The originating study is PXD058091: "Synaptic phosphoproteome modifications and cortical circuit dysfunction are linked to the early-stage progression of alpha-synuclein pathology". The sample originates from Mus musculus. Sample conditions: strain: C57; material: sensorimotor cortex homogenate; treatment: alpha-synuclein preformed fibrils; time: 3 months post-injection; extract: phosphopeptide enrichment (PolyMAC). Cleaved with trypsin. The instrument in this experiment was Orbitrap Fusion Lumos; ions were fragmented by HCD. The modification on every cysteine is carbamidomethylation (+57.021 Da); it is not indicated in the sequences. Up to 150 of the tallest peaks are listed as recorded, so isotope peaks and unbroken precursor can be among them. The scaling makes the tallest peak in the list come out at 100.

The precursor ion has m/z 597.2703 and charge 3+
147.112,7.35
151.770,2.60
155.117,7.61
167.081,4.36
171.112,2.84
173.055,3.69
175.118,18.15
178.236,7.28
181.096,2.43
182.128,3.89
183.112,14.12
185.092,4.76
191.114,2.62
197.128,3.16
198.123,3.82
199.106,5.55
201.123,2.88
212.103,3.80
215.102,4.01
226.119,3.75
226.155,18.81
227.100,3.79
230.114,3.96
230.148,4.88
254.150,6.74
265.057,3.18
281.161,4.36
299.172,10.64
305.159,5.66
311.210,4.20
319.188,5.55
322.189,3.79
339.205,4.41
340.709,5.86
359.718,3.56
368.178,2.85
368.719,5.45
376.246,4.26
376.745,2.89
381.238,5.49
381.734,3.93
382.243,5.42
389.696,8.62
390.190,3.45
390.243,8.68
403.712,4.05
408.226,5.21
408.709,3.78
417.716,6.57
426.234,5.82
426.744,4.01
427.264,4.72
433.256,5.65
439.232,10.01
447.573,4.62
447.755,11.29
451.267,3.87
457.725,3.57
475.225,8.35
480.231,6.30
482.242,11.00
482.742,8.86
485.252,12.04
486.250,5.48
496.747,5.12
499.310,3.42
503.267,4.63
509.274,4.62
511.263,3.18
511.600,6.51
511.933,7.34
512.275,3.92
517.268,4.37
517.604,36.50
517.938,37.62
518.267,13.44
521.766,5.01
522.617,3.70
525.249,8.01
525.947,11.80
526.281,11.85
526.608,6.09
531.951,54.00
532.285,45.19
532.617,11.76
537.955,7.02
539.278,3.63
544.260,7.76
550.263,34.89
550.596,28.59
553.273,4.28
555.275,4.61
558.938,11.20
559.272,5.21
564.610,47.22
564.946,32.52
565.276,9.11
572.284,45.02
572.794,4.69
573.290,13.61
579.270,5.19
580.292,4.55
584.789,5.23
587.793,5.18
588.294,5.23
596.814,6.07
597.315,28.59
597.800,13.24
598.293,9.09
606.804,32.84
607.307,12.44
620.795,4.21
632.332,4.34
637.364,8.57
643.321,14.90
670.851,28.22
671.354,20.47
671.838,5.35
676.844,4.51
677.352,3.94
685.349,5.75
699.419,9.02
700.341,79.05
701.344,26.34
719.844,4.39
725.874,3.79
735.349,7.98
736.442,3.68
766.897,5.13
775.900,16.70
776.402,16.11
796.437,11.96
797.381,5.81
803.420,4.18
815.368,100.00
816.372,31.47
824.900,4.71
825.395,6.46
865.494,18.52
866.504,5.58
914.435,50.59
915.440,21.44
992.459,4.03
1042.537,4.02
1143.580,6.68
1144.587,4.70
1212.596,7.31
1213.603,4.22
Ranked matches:
* AS(+79.97)IKS(+79.97)TKVDGASYFR (95%)
* AS(+79.97)IKST(+79.97)KVDGASYFR (5%)
Formula: C72H118N20O29P2; Calculated monoisotopic mass: 1788.7849 Da; Intensity explained: 44%; Bonds covered: 11 of 14; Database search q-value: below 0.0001; Organism: Mus musculus; Order not shown by the fragments: A1-I3, K4-S5
Fragment matches for the leading candidate: 173.055 = int(DG); 175.118 = y1; 215.102 = int(VD); 230.148 = int(TK); 254.150 = b3-H3PO4; 305.159 = y2-NH3; 322.189 = y2; 389.696 = b7-H3PO4++; 439.232 = b8-H3PO4++; 457.725 = y8++; 480.231 = y12+++; 485.252 = y3; 496.747 = b9-H3PO4++; 521.766 = y9++; 525.249 = b10-H3PO4++; 564.610 = p-H3PO4+++; 564.946 = p-H3PO4+++ isotope; 565.276 = p-H3PO4+++ 2nd isotope; 572.284 = y4; 573.290 = y4 isotope; 606.804 = y11-H3PO4++; 607.307 = y11-H3PO4++ isotope; 643.321 = y5; 670.851 = y12-H3PO4++; 671.354 = y12-H3PO4++ isotope; 700.341 = y6; 701.344 = y6 isotope; 719.844 = y12++; 815.368 = y7; 816.372 = y7 isotope; 914.435 = y8; 915.440 = y8 isotope; 1042.537 = y9; 1143.580 = y10; 1144.587 = y10 isotope; 1212.596 = y11-H3PO4; 1213.603 = y11-H3PO4 isotope